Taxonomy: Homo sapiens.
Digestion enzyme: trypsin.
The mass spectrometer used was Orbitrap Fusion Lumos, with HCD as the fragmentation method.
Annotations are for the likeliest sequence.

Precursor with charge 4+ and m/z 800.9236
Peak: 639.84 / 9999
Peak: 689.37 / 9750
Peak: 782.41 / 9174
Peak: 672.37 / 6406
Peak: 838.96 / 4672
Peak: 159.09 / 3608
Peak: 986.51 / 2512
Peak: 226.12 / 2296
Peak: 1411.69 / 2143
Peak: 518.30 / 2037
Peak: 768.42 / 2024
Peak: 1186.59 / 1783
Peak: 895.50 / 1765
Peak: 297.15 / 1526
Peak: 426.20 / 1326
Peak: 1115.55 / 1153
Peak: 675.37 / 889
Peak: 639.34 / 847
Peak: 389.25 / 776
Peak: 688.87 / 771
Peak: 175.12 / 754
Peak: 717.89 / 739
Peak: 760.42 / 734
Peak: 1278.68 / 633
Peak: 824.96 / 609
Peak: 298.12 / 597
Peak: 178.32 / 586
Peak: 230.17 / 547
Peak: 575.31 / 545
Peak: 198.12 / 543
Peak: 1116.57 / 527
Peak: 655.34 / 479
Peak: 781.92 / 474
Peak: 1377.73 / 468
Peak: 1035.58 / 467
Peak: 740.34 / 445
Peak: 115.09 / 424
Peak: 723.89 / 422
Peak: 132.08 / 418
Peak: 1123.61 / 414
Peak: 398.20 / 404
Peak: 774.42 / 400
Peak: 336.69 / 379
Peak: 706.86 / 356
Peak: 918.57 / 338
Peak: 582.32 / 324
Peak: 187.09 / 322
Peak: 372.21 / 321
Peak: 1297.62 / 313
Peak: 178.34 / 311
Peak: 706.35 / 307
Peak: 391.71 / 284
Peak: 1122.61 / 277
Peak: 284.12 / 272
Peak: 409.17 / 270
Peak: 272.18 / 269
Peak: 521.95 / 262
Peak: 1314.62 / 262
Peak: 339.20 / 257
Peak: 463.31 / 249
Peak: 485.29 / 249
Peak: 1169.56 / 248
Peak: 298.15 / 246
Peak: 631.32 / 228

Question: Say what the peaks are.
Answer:
immonium W: 159.09
y1: 175.12
PQ-CO internal: 198.12
PQ internal: 226.12
tag ion: 230.17
PGE internal: 284.12
PQA internal: 297.15
y6 2+: 336.69
LPQ internal: 339.20
y3: 389.25
y7-H2O 2+: 391.71
PQAE internal: 426.20
y4: 518.30
y5: 575.31
b6 2+: 582.32
b7-NH3 2+: 631.32
b7 2+: 639.84
y6-NH3: 655.34
y6: 672.37
b8 2+: 689.37
y12 2+: 706.35
y12 2+ iso1: 706.86
PQAEWQ internal: 740.34
b9 2+: 782.41
b10 2+: 838.96
b11 2+: 895.50
y8: 986.51
b5: 1035.58
y9: 1115.55
y10: 1186.59
b7: 1278.68
y11-NH3: 1297.62
b8: 1377.73
y12: 1411.69

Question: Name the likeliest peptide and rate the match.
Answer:
  [+229.1629]-EK[+229.1629]FGDQDVWILPQAEWQPGETLR	confident

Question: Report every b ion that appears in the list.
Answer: b5, b6, b7, b8, b9, b10 and b11.

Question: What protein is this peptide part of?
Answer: Large ribosomal subunit protein mL46 (MRPL46, Q9H2W6), residues 163 to 185.

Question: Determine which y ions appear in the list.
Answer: y1, y3, y4, y5, y6, y8, y9, y10 and y12.